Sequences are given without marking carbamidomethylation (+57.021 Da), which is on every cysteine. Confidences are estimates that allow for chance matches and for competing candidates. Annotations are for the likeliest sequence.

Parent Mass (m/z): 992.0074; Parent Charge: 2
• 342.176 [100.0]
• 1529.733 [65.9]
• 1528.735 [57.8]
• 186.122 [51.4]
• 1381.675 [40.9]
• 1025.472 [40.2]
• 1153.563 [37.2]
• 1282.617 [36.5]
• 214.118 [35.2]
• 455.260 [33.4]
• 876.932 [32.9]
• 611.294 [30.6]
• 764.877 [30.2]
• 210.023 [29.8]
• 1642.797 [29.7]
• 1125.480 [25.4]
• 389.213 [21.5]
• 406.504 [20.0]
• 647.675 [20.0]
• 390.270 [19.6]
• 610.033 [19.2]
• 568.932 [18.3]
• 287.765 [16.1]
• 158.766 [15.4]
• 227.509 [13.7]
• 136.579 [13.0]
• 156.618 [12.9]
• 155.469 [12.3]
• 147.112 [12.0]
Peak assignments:
- 147.112: y1
- 186.122: a2
- 214.118: b2
- 342.176: b3
- 389.213: int QIF
- 455.260: b4
- 611.294: y5
- 764.877: y13(2+)
- 876.932: y15-NH3(2+)
- 1025.472: y9
- 1153.563: y10
- 1282.617: y11
- 1381.675: y12
- 1528.735: y13
- 1529.733: y13 M+1
Top hit: NVQIFVEKDAVETSFEK
Chance of being right: 0.99
Could also be: n/a
Backbone bonds with an ion: 9 of 16
Residues the ladder does not order: N1-V2, D9-E12, T13-E16

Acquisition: The sample: organism: bacterioplankton community (unclassified bacteria); material: seawater, 0.2-3 µm filter fraction (free-living bacteria); setting: coastal North Sea, 1 m depth, spring phytoplankton bloom; time: sampling day 7; time of day: 9 pm (late); fraction: gel slice 19. Protease for the digest: trypsin. Fragment spectra were generated by HCD and measured on Q Exactive.